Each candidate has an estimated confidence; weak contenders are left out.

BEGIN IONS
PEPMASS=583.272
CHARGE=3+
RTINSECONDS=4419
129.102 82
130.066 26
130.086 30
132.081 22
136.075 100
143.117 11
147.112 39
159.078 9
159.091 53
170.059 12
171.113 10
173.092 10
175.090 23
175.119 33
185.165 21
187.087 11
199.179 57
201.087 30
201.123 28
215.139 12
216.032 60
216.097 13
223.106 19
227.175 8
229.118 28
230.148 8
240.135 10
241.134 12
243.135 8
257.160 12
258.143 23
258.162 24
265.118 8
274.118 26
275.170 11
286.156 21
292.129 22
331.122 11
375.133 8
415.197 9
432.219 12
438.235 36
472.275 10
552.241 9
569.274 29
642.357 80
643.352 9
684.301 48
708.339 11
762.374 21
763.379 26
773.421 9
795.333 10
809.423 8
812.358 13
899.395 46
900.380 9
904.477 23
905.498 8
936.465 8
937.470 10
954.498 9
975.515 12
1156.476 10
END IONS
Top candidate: WVEYTGLSQDMYQK [confident, 99%]
PTMs: none; Calculated mass: 1746.7923 Da; Matched intensity: 43%; Backbone bonds with an ion: 9 of 13; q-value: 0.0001; Order not shown by the fragments: W1-V2, Y4-L7
Ions assigned:
129.102	y1-H2O+
130.086	y1-NH3+
136.075	imm Y
147.112	y1+
159.091	imm W
257.160	y2-H2O+
258.143	y2-NH3+
258.162	a2+
275.170	y2+
286.156	b2+
331.122	int SQD
375.133	int QDM
415.197	b3+
438.235	y3+
552.241	y4-NH3+
569.274	y4+
684.301	y5+
795.333	y6-NH3+
812.358	y6+
899.395	y7+

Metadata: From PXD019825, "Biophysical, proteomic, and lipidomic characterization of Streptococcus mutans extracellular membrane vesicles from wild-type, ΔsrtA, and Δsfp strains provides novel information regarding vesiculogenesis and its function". The sample analysed here came from Streptococcus mutans serotype C. Experimental condition: material: cytoplasmic membrane; medium: Terleckyj defined medium; genotype: srtA deletion. enzyme=trypsin. The mass spectrometer used for acquisition was Q Exactive HF.